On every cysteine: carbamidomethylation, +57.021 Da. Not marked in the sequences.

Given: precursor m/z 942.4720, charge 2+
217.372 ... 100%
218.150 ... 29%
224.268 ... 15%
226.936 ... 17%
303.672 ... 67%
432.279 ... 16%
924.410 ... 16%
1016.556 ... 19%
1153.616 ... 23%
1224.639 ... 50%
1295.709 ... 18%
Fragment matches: 218.150 is y2+ +AK | 432.279 is y4+ +LT | 1016.556 is y9+ | 1153.616 is y10+ +H | 1224.639 is y11+ +A | 1295.709 is y12+ +A
Likeliest peptide: ADSDSLAAHLDQLDLTAK (fairly confident, 90%)
Modified residues: none | Elemental formula: C79H130N22O31 | Cleavages seen: 6 of 17 | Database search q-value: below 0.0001 | Organism: Streptococcus mutans | Residues the ladder does not order: A1-L6, L10-D14, L15-T16, A17-K18

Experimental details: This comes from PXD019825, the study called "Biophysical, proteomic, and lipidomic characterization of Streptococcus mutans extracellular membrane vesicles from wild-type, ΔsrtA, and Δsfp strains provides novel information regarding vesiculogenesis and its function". This one is from Streptococcus mutans serotype C. Experimental condition: material: cytoplasmic membrane; medium: Terleckyj defined medium; genotype: wild type. Enzymatic digestion was performed using trypsin. Acquisition was done on Q Exactive HF.